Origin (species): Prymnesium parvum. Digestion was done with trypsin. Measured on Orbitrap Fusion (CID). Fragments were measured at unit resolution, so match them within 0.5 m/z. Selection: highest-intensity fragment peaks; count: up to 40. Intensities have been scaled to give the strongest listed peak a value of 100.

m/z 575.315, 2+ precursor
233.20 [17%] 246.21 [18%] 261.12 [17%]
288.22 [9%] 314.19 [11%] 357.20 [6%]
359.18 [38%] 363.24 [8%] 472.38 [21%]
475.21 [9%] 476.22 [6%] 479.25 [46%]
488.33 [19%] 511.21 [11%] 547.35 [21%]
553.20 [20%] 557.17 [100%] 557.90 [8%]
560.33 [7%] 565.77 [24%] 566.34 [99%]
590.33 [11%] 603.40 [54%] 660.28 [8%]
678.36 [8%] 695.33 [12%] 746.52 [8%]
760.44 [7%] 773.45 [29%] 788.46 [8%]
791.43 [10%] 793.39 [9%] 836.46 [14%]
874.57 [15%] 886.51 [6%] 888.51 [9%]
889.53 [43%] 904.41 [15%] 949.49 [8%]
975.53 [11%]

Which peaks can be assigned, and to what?
246.21 is y2 +AR | 472.38 is y4 +LL | 603.40 is y5 +M | 874.57 is y8 +TGI | 488.33 is y9++ +T | 547.35 is b6 | 678.36 is b7 +M | 791.43 is b8 +L | 904.41 is b9 +L | 660.28 is b7-H2O | 886.51 is b9-H2O | 359.18 is y3 or b4-H2O | 773.45 is y7 or b8-H2O | 975.53 is b10 or y9 | 566.34 is precursor-H2O++

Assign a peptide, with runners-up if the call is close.
SSTTGIMLLAR
Assignment confidence: 99%

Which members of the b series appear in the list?
b6, b7, b8 and b9.

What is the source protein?
Transmembrane protein 231 (AB1Y20_000009, A0AB34K7R5), residues 175 to 185.

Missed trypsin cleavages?
None present.